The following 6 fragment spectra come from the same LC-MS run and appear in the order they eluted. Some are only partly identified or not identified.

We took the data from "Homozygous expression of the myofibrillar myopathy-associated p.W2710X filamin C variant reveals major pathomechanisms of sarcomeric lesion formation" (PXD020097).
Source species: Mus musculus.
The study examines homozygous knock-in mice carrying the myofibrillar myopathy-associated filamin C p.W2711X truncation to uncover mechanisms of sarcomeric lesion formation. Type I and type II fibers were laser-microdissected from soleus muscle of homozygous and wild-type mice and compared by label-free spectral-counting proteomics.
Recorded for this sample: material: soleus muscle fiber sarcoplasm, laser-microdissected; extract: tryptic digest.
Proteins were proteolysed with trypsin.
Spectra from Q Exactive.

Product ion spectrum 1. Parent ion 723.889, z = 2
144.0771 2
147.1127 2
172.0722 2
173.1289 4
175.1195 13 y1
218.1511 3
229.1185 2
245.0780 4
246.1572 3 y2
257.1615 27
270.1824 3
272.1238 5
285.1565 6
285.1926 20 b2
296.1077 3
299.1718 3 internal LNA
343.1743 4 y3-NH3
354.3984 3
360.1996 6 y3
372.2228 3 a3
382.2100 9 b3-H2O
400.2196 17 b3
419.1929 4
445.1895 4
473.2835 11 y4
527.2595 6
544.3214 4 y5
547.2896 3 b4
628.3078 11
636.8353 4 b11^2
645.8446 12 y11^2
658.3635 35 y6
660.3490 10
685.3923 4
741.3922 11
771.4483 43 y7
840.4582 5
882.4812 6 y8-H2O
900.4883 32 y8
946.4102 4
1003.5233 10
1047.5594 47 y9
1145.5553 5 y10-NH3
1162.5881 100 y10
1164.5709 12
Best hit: K[Formyl]KDFELNALNAR
Chance of being right: 0.65
Other possibilities: [Formyl]-KKDFELNALNAR (0.25)
Protein: Myosin-7 (Myh7, Q91Z83)

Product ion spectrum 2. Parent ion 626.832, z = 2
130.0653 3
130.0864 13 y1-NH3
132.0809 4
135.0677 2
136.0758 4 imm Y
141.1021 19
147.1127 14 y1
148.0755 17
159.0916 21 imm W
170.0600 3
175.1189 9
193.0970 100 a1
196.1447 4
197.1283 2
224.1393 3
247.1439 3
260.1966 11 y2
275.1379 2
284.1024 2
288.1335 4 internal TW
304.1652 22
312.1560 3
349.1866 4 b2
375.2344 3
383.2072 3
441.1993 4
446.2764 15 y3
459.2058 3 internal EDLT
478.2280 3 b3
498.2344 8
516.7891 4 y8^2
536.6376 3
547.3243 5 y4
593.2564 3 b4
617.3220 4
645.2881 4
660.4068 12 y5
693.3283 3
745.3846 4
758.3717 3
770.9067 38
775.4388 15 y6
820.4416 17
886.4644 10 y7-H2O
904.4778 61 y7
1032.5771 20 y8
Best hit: [Carbamidomethyl]-YKEDLTWLK
Chance of being right: 0.85
Other possibilities: none close
Explained intensity: 63%
Protein: Nebulin (Neb, A0A571BF58)

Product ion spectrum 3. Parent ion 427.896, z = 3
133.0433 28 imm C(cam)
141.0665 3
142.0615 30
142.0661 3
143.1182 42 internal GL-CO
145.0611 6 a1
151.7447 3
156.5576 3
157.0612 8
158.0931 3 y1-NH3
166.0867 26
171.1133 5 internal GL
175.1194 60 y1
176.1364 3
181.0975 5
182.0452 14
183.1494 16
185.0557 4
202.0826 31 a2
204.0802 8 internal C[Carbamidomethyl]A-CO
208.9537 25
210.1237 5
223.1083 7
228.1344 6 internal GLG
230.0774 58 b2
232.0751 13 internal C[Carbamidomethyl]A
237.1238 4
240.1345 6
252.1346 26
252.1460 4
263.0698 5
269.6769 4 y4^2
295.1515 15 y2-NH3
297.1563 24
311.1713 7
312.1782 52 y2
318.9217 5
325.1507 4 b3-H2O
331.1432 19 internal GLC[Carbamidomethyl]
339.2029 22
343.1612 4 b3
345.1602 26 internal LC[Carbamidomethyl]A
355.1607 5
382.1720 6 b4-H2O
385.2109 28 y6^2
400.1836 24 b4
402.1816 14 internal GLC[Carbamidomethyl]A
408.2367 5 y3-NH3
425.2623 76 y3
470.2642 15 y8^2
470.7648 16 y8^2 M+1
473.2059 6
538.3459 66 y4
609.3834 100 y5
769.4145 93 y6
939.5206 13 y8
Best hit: [Carbamidomethyl]-DGLGLC[Carbamidomethyl]ALIHR
Chance of being right: 0.65
Other possibilities: D[Carbamidomethyl]GLGLC[Carbamidomethyl]ALIHR (0.05)

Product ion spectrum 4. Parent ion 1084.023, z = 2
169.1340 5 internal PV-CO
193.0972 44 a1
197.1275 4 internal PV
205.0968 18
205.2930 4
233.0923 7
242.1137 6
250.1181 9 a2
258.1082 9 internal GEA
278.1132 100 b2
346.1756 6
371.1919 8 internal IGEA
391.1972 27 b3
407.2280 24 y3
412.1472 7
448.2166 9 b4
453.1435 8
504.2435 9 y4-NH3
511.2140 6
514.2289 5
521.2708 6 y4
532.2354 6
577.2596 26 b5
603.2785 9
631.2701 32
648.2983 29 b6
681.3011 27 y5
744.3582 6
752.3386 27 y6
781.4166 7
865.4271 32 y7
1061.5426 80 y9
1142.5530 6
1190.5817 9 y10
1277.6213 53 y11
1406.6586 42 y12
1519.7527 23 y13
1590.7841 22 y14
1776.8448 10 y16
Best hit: [Carbamidomethyl]-YGIGEALESEPVIAC[Carbamidomethyl]NPYK
Chance of being right: 0.65
Other possibilities: none close

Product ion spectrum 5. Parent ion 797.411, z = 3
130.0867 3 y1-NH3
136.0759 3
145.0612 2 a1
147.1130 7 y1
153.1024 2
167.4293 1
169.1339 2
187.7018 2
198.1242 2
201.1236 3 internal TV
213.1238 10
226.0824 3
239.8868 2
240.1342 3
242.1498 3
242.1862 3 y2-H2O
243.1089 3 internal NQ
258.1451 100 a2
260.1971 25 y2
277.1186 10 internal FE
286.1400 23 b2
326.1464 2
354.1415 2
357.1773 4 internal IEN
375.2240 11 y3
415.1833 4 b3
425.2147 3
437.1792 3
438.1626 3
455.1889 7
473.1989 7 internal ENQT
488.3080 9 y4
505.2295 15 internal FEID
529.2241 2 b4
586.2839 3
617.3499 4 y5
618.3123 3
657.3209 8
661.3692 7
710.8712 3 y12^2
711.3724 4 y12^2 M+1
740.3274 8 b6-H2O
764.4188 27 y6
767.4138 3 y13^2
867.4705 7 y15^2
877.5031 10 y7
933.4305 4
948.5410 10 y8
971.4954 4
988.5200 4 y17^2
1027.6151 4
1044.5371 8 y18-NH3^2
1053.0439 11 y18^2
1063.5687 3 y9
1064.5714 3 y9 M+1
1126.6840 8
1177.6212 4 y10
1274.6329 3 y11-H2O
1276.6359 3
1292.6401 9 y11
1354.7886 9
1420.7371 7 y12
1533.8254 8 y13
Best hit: [Carbamidomethyl]-DIENQTVLKDNDAIFEIDIK
Chance of being right: 0.70
Other possibilities: none close

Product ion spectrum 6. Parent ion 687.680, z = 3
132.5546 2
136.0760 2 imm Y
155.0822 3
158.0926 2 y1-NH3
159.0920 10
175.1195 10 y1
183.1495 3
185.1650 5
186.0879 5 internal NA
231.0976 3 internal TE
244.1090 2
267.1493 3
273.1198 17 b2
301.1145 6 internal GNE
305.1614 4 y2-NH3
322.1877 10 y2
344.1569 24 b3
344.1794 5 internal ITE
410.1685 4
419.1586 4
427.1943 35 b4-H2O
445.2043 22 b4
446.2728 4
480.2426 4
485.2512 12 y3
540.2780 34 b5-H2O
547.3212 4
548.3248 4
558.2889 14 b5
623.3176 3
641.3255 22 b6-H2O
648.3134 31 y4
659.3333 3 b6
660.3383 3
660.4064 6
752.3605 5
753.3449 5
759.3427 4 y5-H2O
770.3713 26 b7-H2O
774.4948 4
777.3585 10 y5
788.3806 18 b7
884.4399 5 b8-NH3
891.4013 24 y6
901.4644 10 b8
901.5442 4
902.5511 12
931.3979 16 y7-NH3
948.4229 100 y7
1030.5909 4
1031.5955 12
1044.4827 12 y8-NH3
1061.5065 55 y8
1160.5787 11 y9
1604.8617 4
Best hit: [Carbamidomethyl]-TNATITELVIGNEYYFR
Chance of being right: 0.75
Other possibilities: none close